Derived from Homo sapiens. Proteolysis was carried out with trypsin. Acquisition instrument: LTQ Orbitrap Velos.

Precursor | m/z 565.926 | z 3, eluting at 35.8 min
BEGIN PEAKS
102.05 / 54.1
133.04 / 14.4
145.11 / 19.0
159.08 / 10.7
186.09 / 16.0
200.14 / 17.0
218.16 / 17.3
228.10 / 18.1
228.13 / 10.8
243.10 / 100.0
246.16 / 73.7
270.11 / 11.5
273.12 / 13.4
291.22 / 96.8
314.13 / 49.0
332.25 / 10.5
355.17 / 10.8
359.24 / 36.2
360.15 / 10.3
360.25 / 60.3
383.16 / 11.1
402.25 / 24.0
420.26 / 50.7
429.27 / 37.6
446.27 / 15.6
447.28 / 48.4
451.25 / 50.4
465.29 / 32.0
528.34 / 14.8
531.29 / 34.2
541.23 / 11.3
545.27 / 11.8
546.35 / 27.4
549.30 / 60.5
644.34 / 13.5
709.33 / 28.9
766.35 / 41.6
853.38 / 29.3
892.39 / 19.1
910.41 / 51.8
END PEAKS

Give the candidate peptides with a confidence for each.
[Acetyl]-AEASSANLGSGC[Carbamidomethyl]EEK[iTRAQ4plex] [0.99]

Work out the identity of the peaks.
102.05 = immonium E | 133.04 = immonium C(cam) | 159.08 = int. AS | 186.09 = int. AN | 200.14 = int. NL-CO | 228.13 = int. NL | 243.10 = b2 | 273.12 = int. SAN | 291.22 = y1 | 314.13 = b3 | 355.17 = y4^2 | 360.15 = int. SSAN | 383.16 = b4-H2O | 402.25 = y2-H2O | 420.26 = y2 | 531.29 = y3-H2O | 541.23 = b6-H2O | 549.30 = y3 | 709.33 = y4 | 766.35 = y5 | 853.38 = y6 | 892.39 = y7-H2O | 910.41 = y7

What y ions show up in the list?
y1, y2, y3, y4, y5, y6 and y7.

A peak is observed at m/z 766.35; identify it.
The ion y5 gives the peak at m/z 766.35; it corresponds to the last 5 residues (GCEEK), charge 1+.

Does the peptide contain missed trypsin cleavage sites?
There are none.

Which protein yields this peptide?
Polyamine-modulated factor 1 (PMF1, Q6P1K2), residues 2 to 16.